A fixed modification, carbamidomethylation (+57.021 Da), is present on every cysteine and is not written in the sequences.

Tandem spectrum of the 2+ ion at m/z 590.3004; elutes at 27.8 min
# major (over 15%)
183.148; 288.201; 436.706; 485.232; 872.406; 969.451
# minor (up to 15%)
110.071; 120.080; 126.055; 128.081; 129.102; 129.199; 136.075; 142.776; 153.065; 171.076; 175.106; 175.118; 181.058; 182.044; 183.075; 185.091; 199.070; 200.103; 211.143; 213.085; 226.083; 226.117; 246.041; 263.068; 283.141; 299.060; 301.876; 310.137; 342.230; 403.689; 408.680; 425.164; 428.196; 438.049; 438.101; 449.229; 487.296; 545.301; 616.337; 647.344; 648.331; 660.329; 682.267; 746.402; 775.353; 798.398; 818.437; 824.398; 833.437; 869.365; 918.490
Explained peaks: 175.118 y1 +R | 288.201 y2 +L | 545.301 y4 +QE | 660.329 y5 +D | 775.353 y6 +D | 872.406 y7 +P | 436.706 y7^2 | 969.451 y8 +P | 485.232 y8^2 | 211.143 b2 +PL | 428.196 y7-NH3^2 | 183.148 a2 | 185.091 internal-PD-CO | 213.085 internal-PD | 310.137 internal-PPD | 425.164 internal-PPDD | 682.267 internal-PPDDQE
Sequence: PLPPDDQELR (99%)
Elemental formula: C51H82N14O18
Monoisotopic mass: 1178.5932 Da
Share of listed intensity explained: 72%
Bonds covered: 7 of 9
Protein match: Calcium homeostasis endoplasmic reticulum protein (CHERP, Q8IWX8)
Position in protein: 4-13
Species: Homo sapiens
Order not fixed by the main ion series: P1-L2, Q7-E8

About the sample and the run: Species of origin: Homo sapiens. Ion dissociation was performed by HCD.